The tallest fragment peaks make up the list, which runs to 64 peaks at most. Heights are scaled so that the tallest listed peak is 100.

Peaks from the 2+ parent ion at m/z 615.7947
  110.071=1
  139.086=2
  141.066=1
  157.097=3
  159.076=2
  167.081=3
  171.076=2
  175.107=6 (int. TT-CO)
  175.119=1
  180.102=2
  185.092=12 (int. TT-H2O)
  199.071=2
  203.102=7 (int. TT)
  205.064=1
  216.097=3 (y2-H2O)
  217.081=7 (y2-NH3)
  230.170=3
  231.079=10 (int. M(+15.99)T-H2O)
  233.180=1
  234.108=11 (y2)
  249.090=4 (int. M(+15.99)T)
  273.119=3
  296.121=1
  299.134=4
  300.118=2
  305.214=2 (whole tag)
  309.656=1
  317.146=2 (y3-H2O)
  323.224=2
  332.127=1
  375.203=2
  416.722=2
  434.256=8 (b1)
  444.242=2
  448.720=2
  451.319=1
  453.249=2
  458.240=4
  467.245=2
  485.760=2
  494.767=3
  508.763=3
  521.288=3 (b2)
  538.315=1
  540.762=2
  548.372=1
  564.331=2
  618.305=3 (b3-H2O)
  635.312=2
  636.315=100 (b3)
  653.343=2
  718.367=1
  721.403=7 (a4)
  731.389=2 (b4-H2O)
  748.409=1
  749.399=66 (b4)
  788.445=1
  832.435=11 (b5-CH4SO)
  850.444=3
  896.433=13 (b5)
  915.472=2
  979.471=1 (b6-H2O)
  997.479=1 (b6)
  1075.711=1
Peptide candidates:
1. (+304.21)-ESDIM(+15.99)TTN - 99%
PTMs: a TMTpro tag on the N-terminus and oxidation on M5
Chemical formula: C43[13C]7H84N10[15N]2O21S
Theoretical neutral mass: 1229.5770 Da
From protein: Periostin (POSTN, Q15063)
Location: 611-618
Organism: Homo sapiens
Measured neutral mass: 1229.575 Da
Order taken from the database: T7-N8

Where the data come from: Organism(s): Homo sapiens. The proteins were cleaved with trypsin. Fragmentation by HCD; spectra measured on Orbitrap Exploris 480.